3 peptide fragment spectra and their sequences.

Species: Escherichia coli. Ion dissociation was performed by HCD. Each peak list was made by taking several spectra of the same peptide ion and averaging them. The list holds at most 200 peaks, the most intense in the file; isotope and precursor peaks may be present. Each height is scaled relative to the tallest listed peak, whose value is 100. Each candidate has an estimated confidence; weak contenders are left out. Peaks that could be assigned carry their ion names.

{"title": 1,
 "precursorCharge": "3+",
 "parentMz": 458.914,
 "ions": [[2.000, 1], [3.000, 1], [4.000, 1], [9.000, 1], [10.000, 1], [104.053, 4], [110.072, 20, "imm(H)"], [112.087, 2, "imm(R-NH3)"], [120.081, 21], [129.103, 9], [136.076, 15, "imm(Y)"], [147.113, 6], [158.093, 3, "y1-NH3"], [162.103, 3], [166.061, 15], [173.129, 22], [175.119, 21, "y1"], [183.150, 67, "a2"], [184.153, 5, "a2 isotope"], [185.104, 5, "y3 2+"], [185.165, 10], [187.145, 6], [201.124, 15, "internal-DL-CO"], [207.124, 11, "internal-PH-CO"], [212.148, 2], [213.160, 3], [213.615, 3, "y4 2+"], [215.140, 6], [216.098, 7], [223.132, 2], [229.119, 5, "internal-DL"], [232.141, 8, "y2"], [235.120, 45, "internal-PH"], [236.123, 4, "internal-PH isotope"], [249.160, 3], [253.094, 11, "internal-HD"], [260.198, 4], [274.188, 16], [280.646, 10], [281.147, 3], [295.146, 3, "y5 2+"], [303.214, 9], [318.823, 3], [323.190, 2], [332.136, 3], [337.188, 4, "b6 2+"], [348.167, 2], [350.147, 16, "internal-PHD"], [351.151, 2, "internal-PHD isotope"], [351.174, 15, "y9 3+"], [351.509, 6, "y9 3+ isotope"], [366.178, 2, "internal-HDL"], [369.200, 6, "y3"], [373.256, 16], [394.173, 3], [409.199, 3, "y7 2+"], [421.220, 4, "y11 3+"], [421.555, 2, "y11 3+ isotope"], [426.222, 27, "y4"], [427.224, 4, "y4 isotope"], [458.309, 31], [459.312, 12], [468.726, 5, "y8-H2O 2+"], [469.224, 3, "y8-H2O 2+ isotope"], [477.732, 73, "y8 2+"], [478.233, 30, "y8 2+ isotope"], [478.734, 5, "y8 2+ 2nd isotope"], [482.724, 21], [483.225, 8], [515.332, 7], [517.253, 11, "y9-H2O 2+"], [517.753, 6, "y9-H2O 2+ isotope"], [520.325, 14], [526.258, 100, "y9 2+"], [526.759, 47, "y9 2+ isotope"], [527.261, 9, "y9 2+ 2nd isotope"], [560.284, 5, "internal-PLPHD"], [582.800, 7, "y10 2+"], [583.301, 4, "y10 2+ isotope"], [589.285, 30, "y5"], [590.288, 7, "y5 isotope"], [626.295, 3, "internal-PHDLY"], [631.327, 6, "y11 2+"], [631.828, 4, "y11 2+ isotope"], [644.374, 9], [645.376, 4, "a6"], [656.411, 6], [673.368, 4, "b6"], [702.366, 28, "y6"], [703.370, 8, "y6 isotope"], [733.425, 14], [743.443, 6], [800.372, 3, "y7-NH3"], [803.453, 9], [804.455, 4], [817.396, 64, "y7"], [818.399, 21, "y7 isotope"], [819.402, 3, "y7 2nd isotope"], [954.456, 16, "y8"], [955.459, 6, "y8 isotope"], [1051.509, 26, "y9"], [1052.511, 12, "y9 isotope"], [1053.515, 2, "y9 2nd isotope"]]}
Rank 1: IPLPHDLYGHGR, probability 0.99
Share of listed intensity explained: 73%
Cleavages seen: 11 of 11

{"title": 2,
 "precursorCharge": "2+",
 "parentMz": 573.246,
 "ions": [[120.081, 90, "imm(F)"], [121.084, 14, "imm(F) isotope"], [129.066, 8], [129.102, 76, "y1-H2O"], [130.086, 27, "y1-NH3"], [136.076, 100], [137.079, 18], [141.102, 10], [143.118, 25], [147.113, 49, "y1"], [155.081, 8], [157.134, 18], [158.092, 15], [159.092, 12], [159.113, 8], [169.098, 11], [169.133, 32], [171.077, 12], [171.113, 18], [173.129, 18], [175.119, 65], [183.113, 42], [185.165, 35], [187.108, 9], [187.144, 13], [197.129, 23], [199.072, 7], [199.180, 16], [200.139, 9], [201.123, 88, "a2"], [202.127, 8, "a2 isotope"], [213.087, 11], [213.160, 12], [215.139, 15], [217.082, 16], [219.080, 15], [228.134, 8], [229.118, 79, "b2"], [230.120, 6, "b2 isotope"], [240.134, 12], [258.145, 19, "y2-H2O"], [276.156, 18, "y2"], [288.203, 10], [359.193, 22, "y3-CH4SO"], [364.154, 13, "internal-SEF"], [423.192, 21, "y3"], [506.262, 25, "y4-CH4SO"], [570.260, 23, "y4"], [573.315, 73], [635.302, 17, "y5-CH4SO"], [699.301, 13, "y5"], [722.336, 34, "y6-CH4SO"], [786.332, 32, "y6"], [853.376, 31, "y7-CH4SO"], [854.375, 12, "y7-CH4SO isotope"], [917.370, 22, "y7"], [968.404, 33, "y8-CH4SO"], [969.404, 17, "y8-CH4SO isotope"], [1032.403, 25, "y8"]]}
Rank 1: IDMSEFM(ox)EK, probability 0.99
Share of listed intensity explained: 54%
Cleavages seen: 8 of 8

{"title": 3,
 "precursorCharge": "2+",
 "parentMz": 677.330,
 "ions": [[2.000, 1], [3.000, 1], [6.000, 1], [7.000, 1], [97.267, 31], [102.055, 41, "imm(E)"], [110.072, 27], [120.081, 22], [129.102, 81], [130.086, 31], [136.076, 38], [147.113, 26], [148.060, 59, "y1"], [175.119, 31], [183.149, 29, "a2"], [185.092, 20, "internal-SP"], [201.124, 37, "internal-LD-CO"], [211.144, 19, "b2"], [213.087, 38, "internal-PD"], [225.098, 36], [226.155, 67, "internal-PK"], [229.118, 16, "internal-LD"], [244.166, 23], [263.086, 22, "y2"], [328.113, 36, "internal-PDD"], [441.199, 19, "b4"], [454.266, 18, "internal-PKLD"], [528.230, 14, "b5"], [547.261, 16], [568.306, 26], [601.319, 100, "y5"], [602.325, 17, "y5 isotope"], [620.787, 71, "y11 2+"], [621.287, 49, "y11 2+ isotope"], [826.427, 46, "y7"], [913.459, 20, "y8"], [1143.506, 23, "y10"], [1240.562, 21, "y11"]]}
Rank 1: IPDDSPQPKLDE, probability 0.99
Share of listed intensity explained: 67%
Cleavages seen: 7 of 11